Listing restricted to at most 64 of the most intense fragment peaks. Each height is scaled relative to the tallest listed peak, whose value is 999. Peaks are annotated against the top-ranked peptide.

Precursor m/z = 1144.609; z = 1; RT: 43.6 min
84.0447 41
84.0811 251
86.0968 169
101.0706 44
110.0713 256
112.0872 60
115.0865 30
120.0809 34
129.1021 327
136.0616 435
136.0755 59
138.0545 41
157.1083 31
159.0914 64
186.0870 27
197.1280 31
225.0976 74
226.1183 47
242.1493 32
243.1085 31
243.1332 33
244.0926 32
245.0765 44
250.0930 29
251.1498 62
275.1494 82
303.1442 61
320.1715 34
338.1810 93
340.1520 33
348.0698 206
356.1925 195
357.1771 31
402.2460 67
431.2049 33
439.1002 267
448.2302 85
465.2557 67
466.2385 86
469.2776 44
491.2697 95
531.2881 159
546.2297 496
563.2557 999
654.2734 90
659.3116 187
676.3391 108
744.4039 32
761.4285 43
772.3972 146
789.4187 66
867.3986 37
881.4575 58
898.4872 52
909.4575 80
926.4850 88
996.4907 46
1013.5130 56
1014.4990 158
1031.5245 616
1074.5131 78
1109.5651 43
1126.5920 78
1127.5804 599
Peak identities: 356.1925 y3; 469.2776 y4; 320.1715 b2; 448.2302 b3; 563.2557 b4; 676.3391 b5; 789.4187 b6; 926.4850 b7; 1013.5130 b8; 338.1810 y3-H2O; 546.2297 b4-NH3; 659.3116 b5-NH3; 772.3972 b6-NH3; 909.4575 b7-NH3; 996.4907 b8-NH3; 761.4285 a6; 898.4872 a7; 1126.5920 precursor-H2O; 1127.5804 precursor-NH3; 225.0976 int. HS; 244.0926 int. QD; 251.1498 int. IH; 357.1771 int. QDI; 84.0447 Imm-Q-NH3; 86.0968 Imm-L/I; 101.0706 Imm-Q; 110.0713 Imm-H; 112.0872 Imm-R-NH3; 136.0755 Imm-Y
Candidate: RYQDIIHSI (firm)
Modified residues: none
Chemical formula: C51H81N15O15
Calculated mass: 1143.6037 Da
Share of listed intensity explained: 54%
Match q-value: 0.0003
Source protein: Tyrosine-protein kinase BAZ1B (BAZ1B, Q9UIG0)
Position in protein: 1024-1032
Species: Homo sapiens

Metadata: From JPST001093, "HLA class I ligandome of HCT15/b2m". In terms of species, the sample is from Homo sapiens. Keep in mind that nobody digested this sample with a protease before measuring it. The peptides were measured on Q Exactive.